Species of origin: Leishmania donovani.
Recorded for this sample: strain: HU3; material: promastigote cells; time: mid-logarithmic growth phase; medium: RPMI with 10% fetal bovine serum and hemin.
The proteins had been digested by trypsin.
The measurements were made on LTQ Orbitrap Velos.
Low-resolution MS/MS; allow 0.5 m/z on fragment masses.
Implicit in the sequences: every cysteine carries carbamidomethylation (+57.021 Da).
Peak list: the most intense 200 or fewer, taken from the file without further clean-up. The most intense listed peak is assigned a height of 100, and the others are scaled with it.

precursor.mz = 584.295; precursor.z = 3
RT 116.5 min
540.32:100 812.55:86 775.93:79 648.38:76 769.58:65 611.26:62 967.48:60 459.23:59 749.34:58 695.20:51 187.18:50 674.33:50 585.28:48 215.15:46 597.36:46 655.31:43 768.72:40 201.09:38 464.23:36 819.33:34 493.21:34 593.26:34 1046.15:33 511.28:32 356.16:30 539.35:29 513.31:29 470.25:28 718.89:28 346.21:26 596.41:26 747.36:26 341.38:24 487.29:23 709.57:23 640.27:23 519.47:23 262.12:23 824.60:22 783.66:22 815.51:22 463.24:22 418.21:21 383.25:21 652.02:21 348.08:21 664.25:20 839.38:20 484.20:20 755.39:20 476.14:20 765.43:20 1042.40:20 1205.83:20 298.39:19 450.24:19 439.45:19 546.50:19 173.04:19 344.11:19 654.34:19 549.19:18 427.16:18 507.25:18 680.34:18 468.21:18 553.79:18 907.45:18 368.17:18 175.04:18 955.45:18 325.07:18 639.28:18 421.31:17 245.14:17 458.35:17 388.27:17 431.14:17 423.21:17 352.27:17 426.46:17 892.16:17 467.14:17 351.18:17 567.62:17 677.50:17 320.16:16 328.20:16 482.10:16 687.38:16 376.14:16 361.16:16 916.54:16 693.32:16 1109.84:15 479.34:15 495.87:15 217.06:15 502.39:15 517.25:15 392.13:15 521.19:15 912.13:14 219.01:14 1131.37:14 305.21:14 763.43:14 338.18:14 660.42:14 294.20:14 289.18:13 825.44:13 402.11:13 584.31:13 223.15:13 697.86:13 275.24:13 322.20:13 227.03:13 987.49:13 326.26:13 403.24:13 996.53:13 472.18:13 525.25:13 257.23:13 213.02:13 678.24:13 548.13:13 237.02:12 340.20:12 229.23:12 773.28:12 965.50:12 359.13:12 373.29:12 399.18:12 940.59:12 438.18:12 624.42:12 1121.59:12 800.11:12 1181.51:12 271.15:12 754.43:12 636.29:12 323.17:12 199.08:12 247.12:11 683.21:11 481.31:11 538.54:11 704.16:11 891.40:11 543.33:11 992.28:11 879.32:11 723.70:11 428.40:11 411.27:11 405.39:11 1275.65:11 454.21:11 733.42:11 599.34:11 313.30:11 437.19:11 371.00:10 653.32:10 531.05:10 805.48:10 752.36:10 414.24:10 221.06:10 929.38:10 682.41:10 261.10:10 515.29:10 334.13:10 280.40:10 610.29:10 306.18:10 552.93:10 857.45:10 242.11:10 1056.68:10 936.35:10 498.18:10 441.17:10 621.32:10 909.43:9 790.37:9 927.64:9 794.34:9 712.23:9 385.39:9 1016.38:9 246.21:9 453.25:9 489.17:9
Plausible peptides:
#1 LTFNCQYDIHAGALK - 90%
Mods: only the fixed ones
Elemental formula: C78H119N21O23S
Share of listed intensity explained: 12%
Backbone bonds with an ion: 11 of 14
Taxon: Leishmania donovani
Observed mass: 1749.863 Da
Order not shown by the fragments: G12-K15
Ion assignments:
187.18 a2
215.15 b2
388.27 y4
459.23 y5
464.23 b7++ or y12+++
596.41 y6
636.29 b5
695.20 y12++
709.57 y7
768.72 y13++
819.33 y14++
824.60 y8
825.44 y8 isotope
987.49 y9
1042.40 b8
1275.65 y11